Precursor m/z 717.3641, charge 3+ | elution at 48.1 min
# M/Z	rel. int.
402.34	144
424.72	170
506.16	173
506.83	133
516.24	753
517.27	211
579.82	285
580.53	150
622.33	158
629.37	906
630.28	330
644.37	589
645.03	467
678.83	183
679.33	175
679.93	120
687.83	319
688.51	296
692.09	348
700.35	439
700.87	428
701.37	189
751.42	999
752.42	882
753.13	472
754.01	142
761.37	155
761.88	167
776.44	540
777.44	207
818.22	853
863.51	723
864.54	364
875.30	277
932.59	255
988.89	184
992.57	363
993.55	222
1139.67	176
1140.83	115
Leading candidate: FQTIPLYYIEDHNGRQR
P(correct): 0.90
Could also be: none close
Modifications: none
Precursor mass error: -0.0 ppm
Backbone bonds with an ion: 7 of 16
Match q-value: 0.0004
From protein: Ribosome biogenesis protein BMS1 homolog (BMS1, Q14692)
Location: 951-967
Species: Homo sapiens
Residues the ladder does not order: F1-L6, Y8-I9, E10-D11, G14-Q16
Peak assignments: {"818.22": "b13++", "516.24": "y4", "863.51": "b7", "644.37": "y10++", "700.35": "b6", "864.54": "b7 isotope", "692.09": "b11++", "630.28": "y5", "517.27": "y4 isotope", "988.89": "b16++", "1139.67": "b9", "506.16": "y8++", "761.37": "b12++", "1140.83": "b9 isotope"}

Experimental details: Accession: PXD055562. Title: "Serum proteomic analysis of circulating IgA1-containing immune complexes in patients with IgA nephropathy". Sample origin: Homo sapiens. Protein digestion was performed with trypsin. Instrument used: LTQ Orbitrap Velos. The fragment scans are low resolution (about ±0.5 m/z).